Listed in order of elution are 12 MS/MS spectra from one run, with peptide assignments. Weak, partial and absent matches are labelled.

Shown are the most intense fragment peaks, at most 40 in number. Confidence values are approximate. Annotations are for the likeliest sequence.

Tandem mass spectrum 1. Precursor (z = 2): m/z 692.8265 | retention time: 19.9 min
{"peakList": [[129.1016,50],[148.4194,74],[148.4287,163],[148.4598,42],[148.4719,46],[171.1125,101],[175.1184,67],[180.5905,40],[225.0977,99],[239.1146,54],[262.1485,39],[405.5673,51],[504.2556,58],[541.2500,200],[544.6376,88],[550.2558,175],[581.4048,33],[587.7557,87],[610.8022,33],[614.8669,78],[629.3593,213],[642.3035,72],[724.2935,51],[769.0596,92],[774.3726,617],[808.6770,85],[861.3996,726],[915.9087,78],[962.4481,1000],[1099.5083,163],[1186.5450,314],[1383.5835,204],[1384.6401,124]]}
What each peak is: 175.1184 = y_1, 262.1485 = y_2, 774.3726 = y_6, 861.3996 = y_7, 962.4481 = y_8, 1099.5083 = y_9, 550.2558 = y_9^2, 1186.5450 = y_10, 642.3035 = y_11^2, 541.2500 = y_9-H2O^2, 171.1125 = a_2, 1384.6401 = prec, 225.0977 = SH internal, 239.1146 = HT internal
Rank 1: TPSHTSPE[Carbamidomethyl]QTSR
Estimated confidence: leaning
Also possible: none

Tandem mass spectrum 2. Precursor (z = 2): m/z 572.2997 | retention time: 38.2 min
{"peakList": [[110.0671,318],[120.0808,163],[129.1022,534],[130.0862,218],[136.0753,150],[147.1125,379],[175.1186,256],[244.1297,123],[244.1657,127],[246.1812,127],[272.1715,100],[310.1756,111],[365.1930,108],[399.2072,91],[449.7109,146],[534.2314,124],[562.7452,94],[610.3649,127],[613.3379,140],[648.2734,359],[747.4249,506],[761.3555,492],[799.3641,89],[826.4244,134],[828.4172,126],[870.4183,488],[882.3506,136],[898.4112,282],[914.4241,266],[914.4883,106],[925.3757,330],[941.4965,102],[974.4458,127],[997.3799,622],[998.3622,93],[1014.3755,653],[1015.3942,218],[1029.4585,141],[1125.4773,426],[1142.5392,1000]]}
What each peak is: 147.1125 = y_1, 246.1812 = y_2, 610.3649 = y_5, 747.4249 = y_6, 534.2314 = b_5, 648.2734 = b_6, 761.3555 = b_7, 898.4112 = b_8, 449.7109 = b_8^2, 129.1022 = y_1-H2O, 130.0862 = y_1-NH3, 870.4183 = a_8, 365.1930 = IHN internal
Rank 1: EN[Ammonia-loss]GIHNIHVK
Estimated confidence: leaning
Also possible: none

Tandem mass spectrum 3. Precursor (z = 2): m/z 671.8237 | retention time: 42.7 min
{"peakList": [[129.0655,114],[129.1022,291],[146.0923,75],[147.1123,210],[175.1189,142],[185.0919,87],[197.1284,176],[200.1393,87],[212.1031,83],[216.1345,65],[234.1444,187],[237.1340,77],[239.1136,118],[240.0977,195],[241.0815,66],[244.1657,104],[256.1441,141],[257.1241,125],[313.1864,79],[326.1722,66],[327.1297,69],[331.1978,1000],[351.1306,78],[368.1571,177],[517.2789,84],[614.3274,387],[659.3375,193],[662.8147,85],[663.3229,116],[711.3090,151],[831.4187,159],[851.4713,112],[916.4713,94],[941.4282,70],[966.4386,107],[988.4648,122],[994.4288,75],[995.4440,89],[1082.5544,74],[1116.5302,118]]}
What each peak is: 147.1123 = y_1, 234.1444 = y_2, 331.1978 = y_3, 517.2789 = y_4, 614.3274 = y_5, 257.1241 = b_2, 129.1022 = y_1-H2O, 216.1345 = y_2-H2O, 313.1864 = y_3-H2O, 941.4282 = y_8-NH3, 239.1136 = b_2-H2O, 240.0977 = b_2-NH3, 368.1571 = b_3-NH3, 711.3090 = b_6-H2O, 994.4288 = b_8-H2O, 662.8147 = prec-H2O^2, 185.0919 = PS internal
Rank 1: QQQQSEPWPSK
Estimated confidence: confident
Also possible: none
Matched intensity: 58%
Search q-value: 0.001

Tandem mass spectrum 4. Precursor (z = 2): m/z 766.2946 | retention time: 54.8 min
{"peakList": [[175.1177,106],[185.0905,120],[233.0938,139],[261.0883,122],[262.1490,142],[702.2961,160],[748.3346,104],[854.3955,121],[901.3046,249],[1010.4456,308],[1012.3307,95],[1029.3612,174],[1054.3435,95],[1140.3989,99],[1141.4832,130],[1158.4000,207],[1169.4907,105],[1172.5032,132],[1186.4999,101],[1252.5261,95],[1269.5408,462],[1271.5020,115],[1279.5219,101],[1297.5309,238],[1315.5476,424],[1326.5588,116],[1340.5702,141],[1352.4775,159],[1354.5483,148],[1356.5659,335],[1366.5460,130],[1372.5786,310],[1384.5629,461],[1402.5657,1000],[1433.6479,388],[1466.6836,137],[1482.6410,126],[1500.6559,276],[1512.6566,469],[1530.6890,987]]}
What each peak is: 901.3046 = y_9, 1029.3612 = y_10, 1158.4000 = y_11, 1271.5020 = y_12, 261.0883 = b_2, 1012.3307 = y_10-NH3, 1140.3989 = y_11-H2O, 233.0938 = a_2
Rank 1: EMLEQSGSNEEEGA and a sodium ion in place of a proton (+21.982 Da), position not fixed by the fragments
Estimated confidence: tentative
Also possible: none

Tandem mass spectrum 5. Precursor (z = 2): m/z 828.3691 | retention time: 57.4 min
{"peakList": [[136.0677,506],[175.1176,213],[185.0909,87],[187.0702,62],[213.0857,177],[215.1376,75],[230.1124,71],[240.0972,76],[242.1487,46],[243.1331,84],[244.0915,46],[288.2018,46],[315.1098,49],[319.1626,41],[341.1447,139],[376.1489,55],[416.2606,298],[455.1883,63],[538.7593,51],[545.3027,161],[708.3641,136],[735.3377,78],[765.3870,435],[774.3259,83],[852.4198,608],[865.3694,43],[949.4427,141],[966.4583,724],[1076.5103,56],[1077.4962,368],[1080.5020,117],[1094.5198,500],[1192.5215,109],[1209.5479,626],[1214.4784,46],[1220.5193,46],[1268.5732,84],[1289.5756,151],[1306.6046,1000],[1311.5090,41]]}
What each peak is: 175.1176 = y_1, 1080.5020 = y_9, 1268.5732 = y_11, 240.0972 = b_2-H2O, 230.1124 = a_2
Rank 1: EQESTGENTELFDR as its M+1 isotope
Estimated confidence: tentative
Also possible: none

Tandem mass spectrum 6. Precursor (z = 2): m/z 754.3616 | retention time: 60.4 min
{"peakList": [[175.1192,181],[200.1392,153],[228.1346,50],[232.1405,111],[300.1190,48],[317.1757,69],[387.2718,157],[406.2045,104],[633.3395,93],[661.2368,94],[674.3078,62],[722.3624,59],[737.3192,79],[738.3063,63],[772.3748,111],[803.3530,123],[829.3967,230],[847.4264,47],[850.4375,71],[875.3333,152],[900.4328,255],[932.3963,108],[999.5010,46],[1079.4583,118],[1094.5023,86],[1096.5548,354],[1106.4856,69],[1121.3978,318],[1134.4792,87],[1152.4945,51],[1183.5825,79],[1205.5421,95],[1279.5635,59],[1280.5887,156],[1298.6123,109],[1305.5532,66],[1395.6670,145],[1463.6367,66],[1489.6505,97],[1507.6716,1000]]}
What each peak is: 1094.5023 = y_9, 1280.5887 = y_10, 228.1346 = b_2, 1134.4792 = b_9, 200.1392 = a_2, 1106.4856 = a_9
Rank 1: NLWEDQPTQVQK with a sodium ion in place of a proton (+21.982 Da); the site is not settled
Estimated confidence: tentative
Also possible: none

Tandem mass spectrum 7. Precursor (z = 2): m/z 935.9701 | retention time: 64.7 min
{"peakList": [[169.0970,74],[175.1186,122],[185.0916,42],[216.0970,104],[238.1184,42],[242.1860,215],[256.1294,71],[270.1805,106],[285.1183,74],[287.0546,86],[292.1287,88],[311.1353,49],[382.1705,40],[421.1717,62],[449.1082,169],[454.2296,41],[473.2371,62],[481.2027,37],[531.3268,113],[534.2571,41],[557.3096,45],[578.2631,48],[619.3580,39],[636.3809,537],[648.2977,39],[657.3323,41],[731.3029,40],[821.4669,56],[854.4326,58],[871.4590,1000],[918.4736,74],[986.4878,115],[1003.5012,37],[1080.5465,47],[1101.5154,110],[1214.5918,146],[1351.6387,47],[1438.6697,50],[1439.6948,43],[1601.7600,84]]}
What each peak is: 175.1186 = y_1, 871.4590 = y_8, 986.4878 = y_9, 1101.5154 = y_10, 1214.5918 = y_11, 1351.6387 = y_12, 1438.6697 = y_13, 1601.7600 = y_14, 270.1805 = b_2, 657.3323 = b_5, 854.4326 = y_8-NH3, 242.1860 = a_2, 169.0970 = PA internal, 481.2027 = HLDD internal
Rank 1: [Carbamidomethyl]-VLYSHLDDPAGQEITR
Estimated confidence: leaning
Also possible: none

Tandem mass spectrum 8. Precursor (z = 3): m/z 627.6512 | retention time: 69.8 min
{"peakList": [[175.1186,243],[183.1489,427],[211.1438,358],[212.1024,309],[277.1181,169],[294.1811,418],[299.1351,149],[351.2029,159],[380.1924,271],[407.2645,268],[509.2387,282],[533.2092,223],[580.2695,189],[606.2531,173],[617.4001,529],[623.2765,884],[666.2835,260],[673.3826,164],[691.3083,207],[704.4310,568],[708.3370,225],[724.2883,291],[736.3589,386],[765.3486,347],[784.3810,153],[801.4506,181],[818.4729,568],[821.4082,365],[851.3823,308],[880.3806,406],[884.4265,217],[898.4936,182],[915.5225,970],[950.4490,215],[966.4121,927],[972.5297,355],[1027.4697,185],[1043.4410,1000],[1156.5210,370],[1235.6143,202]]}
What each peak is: none made
Rank 1: not identified

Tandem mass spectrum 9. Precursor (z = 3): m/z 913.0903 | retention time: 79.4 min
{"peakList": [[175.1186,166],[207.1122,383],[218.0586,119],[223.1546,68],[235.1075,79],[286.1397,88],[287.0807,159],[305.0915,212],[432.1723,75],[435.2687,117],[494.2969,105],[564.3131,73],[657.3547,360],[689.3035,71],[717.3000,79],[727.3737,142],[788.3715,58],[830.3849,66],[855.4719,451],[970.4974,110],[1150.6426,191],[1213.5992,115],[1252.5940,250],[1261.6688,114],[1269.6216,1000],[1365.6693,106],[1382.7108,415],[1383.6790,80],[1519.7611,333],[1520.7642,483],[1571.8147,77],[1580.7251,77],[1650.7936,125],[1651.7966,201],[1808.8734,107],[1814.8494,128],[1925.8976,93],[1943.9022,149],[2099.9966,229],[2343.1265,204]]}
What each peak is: 175.1186 = y_1, 435.2687 = y_3, 564.3131 = y_4, 727.3737 = y_5, 855.4719 = y_6, 970.4974 = y_7, 1269.6216 = y_10, 1382.7108 = y_11, 1519.7611 = y_12, 1650.7936 = y_13, 235.1075 = b_2, 1252.5940 = y_10-NH3, 1365.6693 = y_11-NH3, 1925.8976 = y_15-NH3, 207.1122 = a_2, 218.0586 = C[Carbamidomethyl]G internal, 286.1397 = GVE internal, 287.0807 = C[Carbamidomethyl]GS-H2O internal, 305.0915 = C[Carbamidomethyl]GS internal, 432.1723 = YMH internal, 1520.7642 = y_12 13C, 1651.7966 = y_13 13C
Rank 1: AYC[Carbamidomethyl]GSVGVEYMHIGNQDKYEFIR as its M+1 isotope
Estimated confidence: confident
Also possible: none
Matched intensity: 69%
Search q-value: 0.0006
Source protein: 2-oxoglutarate dehydrogenase, mitochondrial (g.20848, A0A1B6EUW2)
Location: 199-221

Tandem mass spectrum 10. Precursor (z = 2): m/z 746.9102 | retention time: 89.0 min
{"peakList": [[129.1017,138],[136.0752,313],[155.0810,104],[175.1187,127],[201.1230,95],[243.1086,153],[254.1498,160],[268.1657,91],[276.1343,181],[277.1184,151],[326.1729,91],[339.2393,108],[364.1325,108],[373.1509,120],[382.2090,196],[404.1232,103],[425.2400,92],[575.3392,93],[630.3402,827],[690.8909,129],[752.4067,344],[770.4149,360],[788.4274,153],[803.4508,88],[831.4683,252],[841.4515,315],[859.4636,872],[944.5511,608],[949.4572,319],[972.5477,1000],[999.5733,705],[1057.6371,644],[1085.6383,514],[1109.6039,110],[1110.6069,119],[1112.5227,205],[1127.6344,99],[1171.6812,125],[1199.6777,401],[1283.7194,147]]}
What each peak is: 788.4274 = b_8, 859.4636 = b_9, 972.5477 = b_10, 1085.6383 = b_11, 1199.6777 = b_12, 276.1343 = y_2-H2O, 277.1184 = y_2-NH3, 770.4149 = b_8-H2O, 841.4515 = b_9-H2O, 831.4683 = a_9, 944.5511 = a_10, 1057.6371 = a_11, 1171.6812 = a_12
Rank 1: RGISATTTALLNQF
Estimated confidence: fairly confident
Also possible: none
Matched intensity: 52%
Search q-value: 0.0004

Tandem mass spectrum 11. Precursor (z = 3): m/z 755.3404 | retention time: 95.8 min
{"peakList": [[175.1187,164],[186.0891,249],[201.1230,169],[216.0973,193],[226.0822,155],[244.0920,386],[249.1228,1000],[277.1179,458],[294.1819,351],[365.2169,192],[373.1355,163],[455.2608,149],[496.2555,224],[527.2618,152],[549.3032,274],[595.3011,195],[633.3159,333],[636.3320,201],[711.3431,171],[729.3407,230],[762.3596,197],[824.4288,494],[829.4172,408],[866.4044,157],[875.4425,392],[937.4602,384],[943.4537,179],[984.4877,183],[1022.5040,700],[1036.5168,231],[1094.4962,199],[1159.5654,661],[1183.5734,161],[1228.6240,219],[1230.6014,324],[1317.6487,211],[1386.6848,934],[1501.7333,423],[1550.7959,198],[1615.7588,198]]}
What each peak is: 294.1819 = y_2, 365.2169 = y_3, 496.2555 = y_4, 633.3159 = y_5, 762.3596 = y_6, 875.4425 = y_7, 1022.5040 = y_8, 1159.5654 = y_9, 1230.6014 = y_10, 1386.6848 = y_12, 1501.7333 = y_13, 1615.7588 = y_14, 277.1179 = b_2, 249.1228 = a_2, 216.0973 = EN-CO internal, 226.0822 = EN-H2O internal, 244.0920 = EN internal, 373.1355 = ENE internal, 527.2618 = HFLE internal
Rank 1: FENEENN[Deamidated]GVAHFLEHMAFK
Estimated confidence: leaning
Also possible: FENEEN[Deamidated]NGVAHFLEHMAFK - doubtful; FEN[Deamidated]EENNGVAHFLEHMAFK - doubtful
The doubt is over which residue is modified.
Source protein: Mitochondrial-processing peptidase subunit beta (g.26414, A0A1B6GLP2)
Location: 76-94

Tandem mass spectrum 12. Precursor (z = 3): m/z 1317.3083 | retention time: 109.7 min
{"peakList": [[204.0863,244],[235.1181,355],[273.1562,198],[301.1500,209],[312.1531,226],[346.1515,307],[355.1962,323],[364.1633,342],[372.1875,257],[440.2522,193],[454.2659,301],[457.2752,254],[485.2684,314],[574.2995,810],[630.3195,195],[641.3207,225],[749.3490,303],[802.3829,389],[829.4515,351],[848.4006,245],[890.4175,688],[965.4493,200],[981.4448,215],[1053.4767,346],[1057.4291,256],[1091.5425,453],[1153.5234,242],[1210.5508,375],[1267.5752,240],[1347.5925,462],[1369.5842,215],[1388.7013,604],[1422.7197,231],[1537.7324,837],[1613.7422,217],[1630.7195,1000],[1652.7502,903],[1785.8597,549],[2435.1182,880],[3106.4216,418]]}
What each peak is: 364.1633 = y_3, 574.2995 = y_5, 802.3829 = y_8, 965.4493 = y_9, 1153.5234 = y_11, 1210.5508 = y_12, 1347.5925 = y_13, 1630.7195 = y_16, 3106.4216 = y_30, 485.2684 = b_6, 1422.7197 = b_15, 1537.7324 = b_16, 346.1515 = y_3-H2O, 630.3195 = b_7-H2O, 457.2752 = a_6, 301.1500 = SGGV internal, 355.1962 = PVSA internal, 454.2659 = PVSAV internal
Rank 1: ALSGGVYPVSAVLADDPIMLSIQPGEHGSTYGGNPLGC[Carbamidomethyl]K and a sodium ion in place of a proton (+21.982 Da), position not fixed by the fragments
Estimated confidence: tentative
Also possible: none

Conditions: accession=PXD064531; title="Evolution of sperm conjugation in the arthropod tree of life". Recorded for this sample: organism: Cuerna striata; material: spermatostyles (pooled from several males); extract: SDS-PAGE gel slice, in-gel tryptic digest; fraction: gel slice 2. The digest was prepared with trypsin. Instrument for these spectra: Orbitrap Fusion Lumos.